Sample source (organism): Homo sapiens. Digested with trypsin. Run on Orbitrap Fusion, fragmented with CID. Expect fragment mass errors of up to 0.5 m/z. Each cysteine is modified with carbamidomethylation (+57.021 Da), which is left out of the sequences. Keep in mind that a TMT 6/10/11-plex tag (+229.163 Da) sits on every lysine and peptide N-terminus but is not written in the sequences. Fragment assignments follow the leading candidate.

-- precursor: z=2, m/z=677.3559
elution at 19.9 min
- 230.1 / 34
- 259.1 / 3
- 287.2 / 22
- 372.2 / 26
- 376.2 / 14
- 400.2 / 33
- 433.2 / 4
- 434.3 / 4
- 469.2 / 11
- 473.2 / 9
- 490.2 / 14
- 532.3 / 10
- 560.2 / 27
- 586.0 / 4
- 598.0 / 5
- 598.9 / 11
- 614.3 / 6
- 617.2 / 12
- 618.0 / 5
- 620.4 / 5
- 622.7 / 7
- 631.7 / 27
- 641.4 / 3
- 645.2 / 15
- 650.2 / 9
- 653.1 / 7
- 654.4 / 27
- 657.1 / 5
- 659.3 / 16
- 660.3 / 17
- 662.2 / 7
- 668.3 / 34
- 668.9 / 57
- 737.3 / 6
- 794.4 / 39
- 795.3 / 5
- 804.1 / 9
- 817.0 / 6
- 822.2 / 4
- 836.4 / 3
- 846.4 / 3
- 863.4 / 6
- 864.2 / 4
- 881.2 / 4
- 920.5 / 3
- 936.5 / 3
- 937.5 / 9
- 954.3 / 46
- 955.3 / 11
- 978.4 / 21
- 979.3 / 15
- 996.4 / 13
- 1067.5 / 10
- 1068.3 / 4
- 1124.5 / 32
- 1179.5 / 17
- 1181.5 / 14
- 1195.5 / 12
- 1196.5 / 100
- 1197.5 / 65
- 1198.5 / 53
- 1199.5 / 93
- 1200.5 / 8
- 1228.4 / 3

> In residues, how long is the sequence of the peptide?
8 amino acid residues.

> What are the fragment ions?
259.1 -> a1; 287.2 -> b1; 372.2 -> a2; 376.2 -> y1; 400.2 -> b2; 473.2 -> y2-17; 490.2 -> y2; 532.3 -> a3; 560.2 -> b3; 617.2 -> b4; 650.2 -> y3; 668.3 -> prec-18(2+); 737.3 -> y4; 794.4 -> y5; 795.3 -> y5 M+1; 836.4 -> a6; 846.4 -> b6-18; 936.5 -> y6-18; 954.3 -> y6; 955.3 -> y6 M+1; 978.4 -> b7; 979.3 -> b7 M+1; 1067.5 -> y7; 1068.3 -> y7 M+1

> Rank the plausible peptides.
GLCGSCNK
Match confidence: 0.99

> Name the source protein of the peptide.
Transforming growth factor beta-1-induced transcript 1 protein (TGFB1I1, O43294), residues 226 to 233.

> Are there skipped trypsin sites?
No missed sites.